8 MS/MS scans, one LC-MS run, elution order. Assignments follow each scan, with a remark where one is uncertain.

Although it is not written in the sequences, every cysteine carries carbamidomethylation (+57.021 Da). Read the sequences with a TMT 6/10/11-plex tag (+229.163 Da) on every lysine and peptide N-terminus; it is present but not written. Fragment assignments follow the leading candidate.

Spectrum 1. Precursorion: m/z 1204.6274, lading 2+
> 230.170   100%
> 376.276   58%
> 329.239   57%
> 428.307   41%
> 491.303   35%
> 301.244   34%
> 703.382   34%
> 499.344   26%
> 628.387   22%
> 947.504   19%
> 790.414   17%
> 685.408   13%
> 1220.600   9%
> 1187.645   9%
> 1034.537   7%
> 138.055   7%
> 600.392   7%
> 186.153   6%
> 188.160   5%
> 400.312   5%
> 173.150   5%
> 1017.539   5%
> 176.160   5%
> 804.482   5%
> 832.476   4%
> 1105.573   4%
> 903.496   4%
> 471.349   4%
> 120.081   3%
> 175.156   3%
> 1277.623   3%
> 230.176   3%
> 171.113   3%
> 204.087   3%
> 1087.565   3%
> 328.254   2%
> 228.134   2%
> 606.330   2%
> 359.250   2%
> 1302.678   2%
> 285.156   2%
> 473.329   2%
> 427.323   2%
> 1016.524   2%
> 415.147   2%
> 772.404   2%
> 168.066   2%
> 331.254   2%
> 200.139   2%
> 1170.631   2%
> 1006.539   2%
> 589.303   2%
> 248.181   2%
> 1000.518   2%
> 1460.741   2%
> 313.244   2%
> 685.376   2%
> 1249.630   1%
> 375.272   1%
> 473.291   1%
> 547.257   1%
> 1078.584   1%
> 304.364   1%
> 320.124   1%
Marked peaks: 120.081 F immonium; 171.113 VA internal; 200.139 IN-CO internal; 228.134 IN internal; 230.170 cleaved tag; 285.156 GIN internal; 301.244 a(1); 320.124 GFD internal; 329.239 b(1); 359.250 y(1)-NH3; 376.276 y(1); 400.312 a(2); 415.147 SPDD internal; 428.307 b(2); 471.349 a(3); 473.291 y(2)-H2O; 491.303 y(2); 499.344 b(3); 589.303 y(3)-NH3; 600.392 a(4); 606.330 y(3); 628.387 b(4); 685.376 y(4)-H2O; 685.408 b(5); 703.382 y(4); 772.404 y(5)-H2O; 790.414 y(5); 804.482 a(6); 832.476 b(6); 903.496 y(6); 947.504 b(7); 1000.518 y(7)-NH3; 1006.539 a(8); 1016.524 b(8)-H2O; 1017.539 y(7); 1034.537 b(8); 1087.565 b(9)-H2O; 1105.573 b(9); 1187.645 y(9); 1220.600 b(10); 1249.630 a(11); 1277.623 b(11); 1302.678 y(10); 1460.741 y(12)
Shortlist:
1. VVAEGFDSAN[Deamidated]GINISPDDK as its M+1 isotope - 90%
Observed mass: 2407.240 Da (M+1 peak); Stretches of unproven order: none

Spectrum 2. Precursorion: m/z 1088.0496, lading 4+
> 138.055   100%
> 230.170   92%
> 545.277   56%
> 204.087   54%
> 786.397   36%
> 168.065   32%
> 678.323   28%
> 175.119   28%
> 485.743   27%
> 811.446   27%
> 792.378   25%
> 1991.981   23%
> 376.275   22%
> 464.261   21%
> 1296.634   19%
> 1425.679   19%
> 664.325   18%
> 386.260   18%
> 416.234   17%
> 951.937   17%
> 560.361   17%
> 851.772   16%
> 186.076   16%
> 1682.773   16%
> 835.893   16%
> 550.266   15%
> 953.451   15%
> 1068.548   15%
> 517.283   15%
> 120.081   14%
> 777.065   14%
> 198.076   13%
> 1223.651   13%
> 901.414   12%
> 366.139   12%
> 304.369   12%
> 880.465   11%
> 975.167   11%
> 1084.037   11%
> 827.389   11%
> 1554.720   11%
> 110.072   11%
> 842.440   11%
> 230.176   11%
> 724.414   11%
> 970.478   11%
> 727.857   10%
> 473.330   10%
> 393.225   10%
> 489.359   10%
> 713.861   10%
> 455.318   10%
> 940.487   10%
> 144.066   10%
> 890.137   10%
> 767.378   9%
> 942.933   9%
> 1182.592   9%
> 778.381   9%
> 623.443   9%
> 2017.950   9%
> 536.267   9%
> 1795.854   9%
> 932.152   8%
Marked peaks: 120.081 F immonium; 175.119 y(1); 230.170 cleaved tag; 393.225 y(3); 416.234 b(2); 455.318 PK internal; 464.261 y(4); 485.743 b(7)++; 517.283 a(3); 545.277 b(3); 550.266 b(8)++; 678.323 b(10)++; 724.414 y(6); 727.857 b(11)++; 786.397 b(17)+++; 792.378 b(12)++; 811.446 y(7); 835.893 b(13)++; 851.772 b(19)+++; 901.414 b(14)++; 932.152 b(21)+++; 940.487 y(8); 942.933 b(15)-H2O++; 951.937 b(15)++; 953.451 b(7)-NH3; 970.478 b(7); 975.167 b(22)+++; 1068.548 y(9); 1182.592 y(10); 1223.651 y(19)++; 1296.634 y(11); 1425.679 y(12); 1554.720 y(13); 1682.773 y(14); 1795.854 y(15); 1991.981 y(17)
Shortlist:
1. GEEPRGDEQQVESMTPKPVLQEENNQESFIAFAR as its M+1 isotope - 99%
Observed mass: 4348.169 Da (M+1 peak); Stretches of unproven order: G1-E2, P4-D7, P16-K17, P18-V19, F29-I30, F32-A33

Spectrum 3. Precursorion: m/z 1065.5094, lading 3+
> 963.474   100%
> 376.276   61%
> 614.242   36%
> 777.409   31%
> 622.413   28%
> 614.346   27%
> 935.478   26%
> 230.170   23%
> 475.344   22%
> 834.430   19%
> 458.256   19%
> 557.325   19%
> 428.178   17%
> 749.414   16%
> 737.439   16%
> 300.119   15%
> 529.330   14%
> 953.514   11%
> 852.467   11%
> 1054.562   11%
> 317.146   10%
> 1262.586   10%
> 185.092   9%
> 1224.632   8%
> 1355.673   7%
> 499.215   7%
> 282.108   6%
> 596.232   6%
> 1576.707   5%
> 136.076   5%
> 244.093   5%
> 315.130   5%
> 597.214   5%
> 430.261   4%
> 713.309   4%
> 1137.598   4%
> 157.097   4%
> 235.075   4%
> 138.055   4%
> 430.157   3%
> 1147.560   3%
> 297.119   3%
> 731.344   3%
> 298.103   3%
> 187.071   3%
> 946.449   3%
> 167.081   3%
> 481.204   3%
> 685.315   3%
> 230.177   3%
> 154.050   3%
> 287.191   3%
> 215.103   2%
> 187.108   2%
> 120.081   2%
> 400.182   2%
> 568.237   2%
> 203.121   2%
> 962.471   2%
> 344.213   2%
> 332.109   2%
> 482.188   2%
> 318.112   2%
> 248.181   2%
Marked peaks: 120.081 F immonium; 136.076 Y immonium; 157.097 VG internal; 167.081 PS-H2O internal; 185.092 PS internal; 187.071 GE internal; 187.108 DV-CO internal; 215.103 DV internal; 230.170 cleaved tag; 235.075 M[Oxidation]S internal; 244.093 DQ internal; 282.108 PSD-H2O internal; 287.191 b(1); 300.119 PSD internal; 315.130 DQA internal; 332.109 TDD internal; 344.213 b(2); 376.276 y(1); 428.178 PSDQ internal; 430.157 DQAD internal; 430.261 a(3); 458.256 b(3); 475.344 y(2); 499.215 PSDQA internal; 529.330 a(4); 557.325 b(4); 614.242 PSDQAD internal; 614.346 b(5); 622.413 y(3); 737.439 y(4); 749.414 a(6); 777.409 b(6); 834.430 b(7); 852.467 y(5); 935.478 a(8); 946.449 b(8)-NH3; 953.514 y(6); 963.474 b(8); 1054.562 y(7); 1147.560 b(10); 1262.586 b(11); 1355.673 y(10)-CH4SO; 1576.707 b(14)
Shortlist:
1. GGNVGYGEPSDQADVVM[Oxidation]SMTTDDFVK as its M+1 isotope - 55%
2. GGNVGYGEPSDQADVVMSM[Oxidation]TTDDFVK as its M+1 isotope - 45%
Observed mass: 3193.506 Da (M+1 peak)

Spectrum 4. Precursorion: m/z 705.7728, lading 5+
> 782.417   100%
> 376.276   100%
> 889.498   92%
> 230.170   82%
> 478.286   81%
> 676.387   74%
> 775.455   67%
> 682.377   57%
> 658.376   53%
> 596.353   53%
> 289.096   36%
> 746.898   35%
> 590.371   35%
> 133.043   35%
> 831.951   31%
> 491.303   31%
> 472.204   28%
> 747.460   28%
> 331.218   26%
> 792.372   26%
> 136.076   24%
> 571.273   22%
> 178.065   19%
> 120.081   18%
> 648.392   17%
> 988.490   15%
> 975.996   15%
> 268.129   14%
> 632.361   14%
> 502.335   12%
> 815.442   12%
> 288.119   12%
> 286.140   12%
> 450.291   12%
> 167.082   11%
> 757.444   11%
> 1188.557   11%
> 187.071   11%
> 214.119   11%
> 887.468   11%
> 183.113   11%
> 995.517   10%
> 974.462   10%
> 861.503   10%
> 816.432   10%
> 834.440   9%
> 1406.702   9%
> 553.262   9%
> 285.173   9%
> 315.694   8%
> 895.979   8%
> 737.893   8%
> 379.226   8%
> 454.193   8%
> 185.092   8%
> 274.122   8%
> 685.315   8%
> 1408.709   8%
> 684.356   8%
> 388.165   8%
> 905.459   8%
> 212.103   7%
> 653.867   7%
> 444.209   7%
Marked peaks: 120.081 F immonium; 133.043 C(cam) immonium; 167.082 PS-H2O internal; 185.092 PS internal; 187.071 GE internal; 212.103 NP internal; 214.119 VN internal; 230.170 cleaved tag; 268.129 PST-H2O internal; 274.122 IC internal; 286.140 PST internal; 288.119 TGE internal; 289.096 CQ internal; 331.218 b(1); 376.276 y(1); 388.165 CQV internal; 450.291 a(2); 472.204 PSTGE internal; 478.286 b(2); 491.303 y(2); 571.273 PSTGEV internal; 590.371 y(3); 596.353 y(6)++; 648.392 a(4); 653.867 y(7)++; 658.376 b(4)-H2O; 676.387 b(4); 682.377 y(8)++; 737.893 y(9)-H2O++; 746.898 y(9)++; 747.460 a(5); 757.444 b(5)-H2O; 775.455 b(5); 782.417 y(10)++; 816.432 y(5)-H2O; 831.951 y(11)++; 834.440 y(5); 861.503 a(6); 887.468 y(12)-NH3++; 889.498 b(6); 895.979 y(12)++; 975.996 y(13)++
Shortlist:
1. TFPTVNPSTGEVICQVAEGDKEDVDK as its M+2 isotope - 99%
Observed mass: 3523.828 Da (M+2 peak); Stretches of unproven order: P3-T4, P7-I13, E22-D23

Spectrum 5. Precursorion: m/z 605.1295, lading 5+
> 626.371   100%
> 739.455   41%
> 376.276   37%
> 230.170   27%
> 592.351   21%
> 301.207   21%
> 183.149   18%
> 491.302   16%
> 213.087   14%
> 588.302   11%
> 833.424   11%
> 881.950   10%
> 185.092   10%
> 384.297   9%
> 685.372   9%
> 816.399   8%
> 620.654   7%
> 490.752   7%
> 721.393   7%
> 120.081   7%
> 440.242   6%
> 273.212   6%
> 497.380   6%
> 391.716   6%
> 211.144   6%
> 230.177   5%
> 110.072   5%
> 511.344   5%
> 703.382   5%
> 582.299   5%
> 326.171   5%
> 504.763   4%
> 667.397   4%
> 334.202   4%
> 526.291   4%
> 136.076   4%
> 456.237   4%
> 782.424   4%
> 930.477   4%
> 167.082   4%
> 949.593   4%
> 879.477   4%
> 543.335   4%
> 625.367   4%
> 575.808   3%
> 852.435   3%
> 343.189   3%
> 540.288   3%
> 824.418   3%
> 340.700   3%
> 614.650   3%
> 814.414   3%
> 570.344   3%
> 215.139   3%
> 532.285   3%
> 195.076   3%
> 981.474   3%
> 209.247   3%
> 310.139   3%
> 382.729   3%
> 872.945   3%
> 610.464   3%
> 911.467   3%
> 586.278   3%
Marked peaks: 183.149 PL-CO internal; 185.092 PD-CO internal; 211.144 PL internal; 213.087 PD internal; 230.170 cleaved tag; 273.212 a(1); 301.207 b(1); 310.139 PDP internal; 326.171 PLD internal; 376.276 y(1); 491.302 y(2); 511.344 b(3); 570.344 PKD internal; 588.302 y(11)+++; 592.351 y(3); 620.654 y(12)+++; 626.371 b(4); 667.397 PPKD internal; 685.372 PKDD internal; 703.382 y(4)-H2O; 721.393 y(4); 739.455 b(5); 782.424 PPKDD internal; 814.414 PKDDE internal; 824.418 y(10)-H2O++; 833.424 y(10)++; 852.435 y(5); 872.945 y(11)-H2O++; 879.477 PPPKDD internal; 881.950 y(11)++; 911.467 PPKDDE internal; 930.477 y(12)++; 949.593 b(7); 981.474 y(6)
Shortlist:
1. APLDIPIPDPPPKDDEMETDK as its M+1 isotope - 99%
Observed mass: 3020.611 Da (M+1 peak); Stretches of unproven order: P2-L3, P6-I7, P8-D9, P12-D15

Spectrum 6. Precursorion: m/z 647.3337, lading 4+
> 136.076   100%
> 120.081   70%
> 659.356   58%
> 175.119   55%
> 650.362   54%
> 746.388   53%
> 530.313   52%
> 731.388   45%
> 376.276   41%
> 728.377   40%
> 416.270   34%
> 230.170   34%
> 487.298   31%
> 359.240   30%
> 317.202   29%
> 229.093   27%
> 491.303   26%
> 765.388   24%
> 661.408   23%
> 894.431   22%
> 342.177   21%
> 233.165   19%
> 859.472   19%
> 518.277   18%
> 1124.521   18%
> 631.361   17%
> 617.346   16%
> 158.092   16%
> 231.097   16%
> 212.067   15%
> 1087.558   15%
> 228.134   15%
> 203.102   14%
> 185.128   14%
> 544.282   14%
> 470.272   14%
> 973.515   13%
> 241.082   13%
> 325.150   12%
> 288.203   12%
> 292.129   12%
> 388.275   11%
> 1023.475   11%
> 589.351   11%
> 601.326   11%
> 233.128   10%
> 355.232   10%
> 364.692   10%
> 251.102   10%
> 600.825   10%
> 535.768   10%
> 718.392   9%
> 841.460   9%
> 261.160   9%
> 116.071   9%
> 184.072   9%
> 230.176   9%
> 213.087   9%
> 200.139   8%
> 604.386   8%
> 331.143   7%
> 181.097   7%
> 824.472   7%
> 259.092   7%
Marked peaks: 120.081 F immonium; 136.076 Y immonium; 158.092 y(1)-NH3; 175.119 y(1); 185.128 AL internal; 200.139 LN-CO internal; 203.102 TE-CO internal; 213.087 TE-H2O internal; 228.134 LN internal; 229.093 NN internal; 230.170 cleaved tag; 231.097 TE internal; 233.165 LF-CO internal; 241.082 EE-H2O internal; 259.092 EE internal; 261.160 LF internal; 288.203 y(2); 292.129 YQ internal; 317.202 b(1); 342.177 LNN internal; 359.240 y(3); 388.275 a(2); 416.270 b(2); 470.272 y(4)-NH3; 487.298 y(4); 530.313 b(3); 631.361 a(4); 650.362 y(5); 659.356 b(4); 718.392 a(5); 728.377 b(5)-H2O; 746.388 b(5); 765.388 y(6); 841.460 b(6)-H2O; 859.472 b(6); 894.431 y(7); 973.515 b(7); 1023.475 y(8); 1087.558 b(8); 1124.521 y(9)
Shortlist:
1. SVNESLNNLFITEEDYQALR as its M+2 isotope - 99%
Observed mass: 2585.306 Da (M+2 peak); Stretches of unproven order: L9-I11

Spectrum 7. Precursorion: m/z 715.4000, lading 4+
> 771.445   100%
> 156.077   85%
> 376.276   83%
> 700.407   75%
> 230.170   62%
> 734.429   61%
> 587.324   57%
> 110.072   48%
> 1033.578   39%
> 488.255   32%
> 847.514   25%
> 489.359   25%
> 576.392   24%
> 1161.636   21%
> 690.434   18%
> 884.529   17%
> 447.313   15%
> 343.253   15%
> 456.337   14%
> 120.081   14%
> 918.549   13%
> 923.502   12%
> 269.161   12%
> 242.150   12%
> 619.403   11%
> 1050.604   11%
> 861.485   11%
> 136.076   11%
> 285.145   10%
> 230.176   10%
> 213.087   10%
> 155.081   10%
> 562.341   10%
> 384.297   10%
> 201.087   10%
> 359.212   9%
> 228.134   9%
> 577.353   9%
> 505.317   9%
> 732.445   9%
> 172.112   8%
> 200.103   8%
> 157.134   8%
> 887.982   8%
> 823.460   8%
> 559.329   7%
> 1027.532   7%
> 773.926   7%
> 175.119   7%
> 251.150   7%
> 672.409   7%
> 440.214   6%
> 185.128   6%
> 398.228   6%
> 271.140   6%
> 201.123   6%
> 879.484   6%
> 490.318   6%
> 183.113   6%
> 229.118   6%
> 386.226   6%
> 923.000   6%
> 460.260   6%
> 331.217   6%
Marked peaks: 230.170 cleaved tag; 331.217 a(1); 359.212 b(1); 376.276 y(1); 460.260 a(2); 488.255 b(2); 489.359 y(2); 559.329 a(3); 576.392 y(3); 587.324 b(3); 672.409 a(4); 690.434 y(4); 700.407 b(4); 771.445 b(5); 884.529 b(6); 923.000 y(14)++; 923.502 y(14)++ 13C; 1027.532 b(16)++
Shortlist:
1. EEVLALQAEVAQREEELNSLK as its M+2 isotope - 98%
Observed mass: 2857.571 Da (M+2 peak); Stretches of unproven order: A8-E16

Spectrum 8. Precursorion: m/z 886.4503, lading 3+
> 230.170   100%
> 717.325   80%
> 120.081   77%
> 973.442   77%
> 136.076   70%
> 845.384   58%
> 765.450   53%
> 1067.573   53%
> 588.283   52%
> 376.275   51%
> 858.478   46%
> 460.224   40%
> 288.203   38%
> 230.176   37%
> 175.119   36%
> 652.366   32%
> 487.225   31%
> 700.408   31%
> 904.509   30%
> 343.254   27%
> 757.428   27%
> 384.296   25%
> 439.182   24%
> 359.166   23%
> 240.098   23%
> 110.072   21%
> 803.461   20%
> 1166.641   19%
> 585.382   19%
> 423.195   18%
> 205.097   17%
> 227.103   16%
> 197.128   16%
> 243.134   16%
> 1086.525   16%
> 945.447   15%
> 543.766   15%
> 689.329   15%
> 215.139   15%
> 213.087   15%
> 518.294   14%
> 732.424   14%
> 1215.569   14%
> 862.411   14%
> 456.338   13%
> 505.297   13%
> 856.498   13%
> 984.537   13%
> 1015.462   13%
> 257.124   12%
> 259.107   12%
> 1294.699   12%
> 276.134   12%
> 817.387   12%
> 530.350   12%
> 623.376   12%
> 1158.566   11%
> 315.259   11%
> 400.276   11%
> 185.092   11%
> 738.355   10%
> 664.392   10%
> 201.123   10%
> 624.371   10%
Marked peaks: 120.081 F immonium; 136.076 Y immonium; 175.119 y(1); 197.128 TI-H2O internal; 205.097 FG internal; 215.139 TI internal; 230.170 cleaved tag; 243.134 LE internal; 257.124 QQ internal; 276.134 FGA internal; 288.203 y(2); 460.224 b(2); 518.294 y(4); 588.283 b(3); 689.329 a(4); 717.325 b(4); 732.424 y(6); 803.461 y(7); 817.387 a(5); 845.384 b(5); 904.509 y(8); 945.447 a(6); 973.442 b(6); 1067.573 y(9); 1086.525 b(7); 1166.641 y(10); 1215.569 b(8); 1294.699 y(12)
Shortlist:
1. DDQEQQLEFGAVYTATITEIR as its M+1 isotope - 99%
Observed mass: 2656.329 Da (M+1 peak); Stretches of unproven order: D1-D2, G10-A11, T16-I17, T18-E19

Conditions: Source organism: Homo sapiens. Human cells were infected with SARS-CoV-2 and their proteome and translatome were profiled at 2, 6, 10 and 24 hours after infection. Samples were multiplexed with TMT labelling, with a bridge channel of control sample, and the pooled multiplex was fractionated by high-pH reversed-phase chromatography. Experimental condition: run type: fraction series; material: cells; fraction: 3. Proteins were digested with trypsin. Setup: Q Exactive HF, HCD.